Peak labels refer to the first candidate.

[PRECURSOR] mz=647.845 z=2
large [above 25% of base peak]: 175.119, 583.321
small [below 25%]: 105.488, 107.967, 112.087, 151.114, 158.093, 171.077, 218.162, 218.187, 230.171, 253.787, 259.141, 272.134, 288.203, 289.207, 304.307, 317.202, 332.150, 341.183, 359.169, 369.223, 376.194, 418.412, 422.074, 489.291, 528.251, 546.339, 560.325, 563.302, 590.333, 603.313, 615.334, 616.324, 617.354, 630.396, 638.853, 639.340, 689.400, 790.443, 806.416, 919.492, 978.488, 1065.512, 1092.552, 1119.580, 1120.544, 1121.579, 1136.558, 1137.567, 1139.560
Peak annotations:
ion	m/z
y1	175.119
y3	376.194
y9	978.488
b1	317.202
b3	489.291
b4	590.333
b5	689.400
b6	790.443
b7	919.492
y1-NH3	158.093
y2-NH3	272.134
y3-NH3	359.169
a1	289.207
parent-NH3^2	639.340
immonium R-NH3	112.087
cleaved tag	230.171
Likeliest peptide: [+229.1629]-STATVTESNR
Confidence: confident
Could also be: -
Mods: a TMT 6/10/11-plex tag on the N-terminus; Chemical formula: C49[13C]4H92N15[15N]O21; Matched intensity: 30%; Bonds covered: 7 of 9; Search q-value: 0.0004; Neutral mass: 1293.675 Da

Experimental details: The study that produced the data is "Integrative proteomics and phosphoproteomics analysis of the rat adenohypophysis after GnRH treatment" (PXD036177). The sample was prepared from Rattus norvegicus. The sample: material: adenohypophysis; multiplexed conditions: negative control and GnRH (gonadorelin) treated. The protease used was trypsin. Instrument = Q Exactive HF; fragmentation = HCD.